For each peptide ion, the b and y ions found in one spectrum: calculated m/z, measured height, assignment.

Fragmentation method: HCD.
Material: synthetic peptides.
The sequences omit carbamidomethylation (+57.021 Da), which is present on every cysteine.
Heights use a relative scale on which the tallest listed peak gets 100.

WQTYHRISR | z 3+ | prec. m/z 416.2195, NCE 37
m/z 175.119, intensità 92 "y1"
m/z 262.151, intensità 35 "y2"
m/z 266.172, intensità 15 "y4 2+"
m/z 315.145, intensità 2 "b2"
m/z 334.701, intensità 54 "y5 2+"
m/z 375.235, intensità 60 "y3"
m/z 416.233, intensità 59 "y6 2+"
m/z 466.757, intensità 100 "y7 2+"
m/z 493.254, intensità 6 "b7 2+"
m/z 530.786, intensità 54 "y8 2+"
m/z 668.395, intensità 5 "y5"

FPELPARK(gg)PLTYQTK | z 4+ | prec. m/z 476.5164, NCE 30
m/z 147.113, intensità 13 "y1"
m/z 245.128, intensità 13 "b2"
m/z 248.160, intensità 25 "y2"
m/z 270.145, intensità 4 "y4 2+"
m/z 320.669, intensità 3 "y5 2+"
m/z 351.866, intensità 3 "b8 3+"
m/z 374.171, intensità 11 "b3"
m/z 376.219, intensità 14 "y3"
m/z 406.227, intensità 2 "b7 2+"
m/z 421.912, intensità 2 "b10 3+"
m/z 425.737, intensità 14 "y7 2+"
m/z 455.594, intensità 2 "b11 3+"
m/z 472.937, intensità 16 "y11 3+"
m/z 509.949, intensità 2 "b12 3+"
m/z 527.296, intensità 6 "b8 2+"
m/z 539.282, intensità 42 "y4"
m/z 585.997, intensità 58 "y14 3+"
m/z 624.857, intensità 3 "y9 2+"
m/z 632.364, intensità 5 "b10 2+"
m/z 640.330, intensità 61 "y5"
m/z 660.375, intensità 9 "y10 2+"
m/z 682.888, intensità 3 "b11 2+"
m/z 708.902, intensità 100 "y11 2+"
m/z 753.414, intensità 5 "y6"
m/z 765.444, intensità 38 "y12 2+"
m/z 829.965, intensità 24 "y13 2+"
m/z 850.467, intensità 7 "y7"

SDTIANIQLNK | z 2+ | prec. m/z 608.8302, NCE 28
m/z 147.113, intensità 5 "y1"
m/z 203.066, intensità 15 "b2"
m/z 261.156, intensità 14 "y2"
m/z 304.114, intensità 38 "b3"
m/z 374.240, intensità 13 "y3"
m/z 417.198, intensità 7 "b4"
m/z 457.277, intensità 2 "y8 2+"
m/z 488.235, intensità 5 "b5"
m/z 502.298, intensità 15 "y4"
m/z 507.801, intensità 3 "y9 2+"
m/z 602.278, intensità 2 "b6"
m/z 615.382, intensità 10 "y5"
m/z 715.362, intensità 4 "b7"
m/z 729.425, intensità 33 "y6"
m/z 800.462, intensità 100 "y7"
m/z 913.547, intensità 22 "y8"
m/z 1014.594, intensità 11 "y9"

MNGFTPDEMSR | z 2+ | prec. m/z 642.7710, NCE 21
m/z 246.091, intensità 24 "b2"
m/z 262.151, intensità 3 "y2"
m/z 303.112, intensità 12 "b3"
m/z 319.134, intensità 4 "y5 2+"
m/z 393.191, intensità 2 "y3"
m/z 418.184, intensità 4 "y7 2+"
m/z 450.181, intensità 12 "b4"
m/z 551.228, intensità 15 "b5"
m/z 577.251, intensità 12 "y10 2+"
m/z 637.261, intensità 2 "y5"
m/z 734.314, intensità 100 "y6"
m/z 835.361, intensità 62 "y7"
m/z 982.430, intensità 12 "y8"
m/z 1039.451, intensità 41 "y9"
m/z 1153.494, intensità 7 "y10"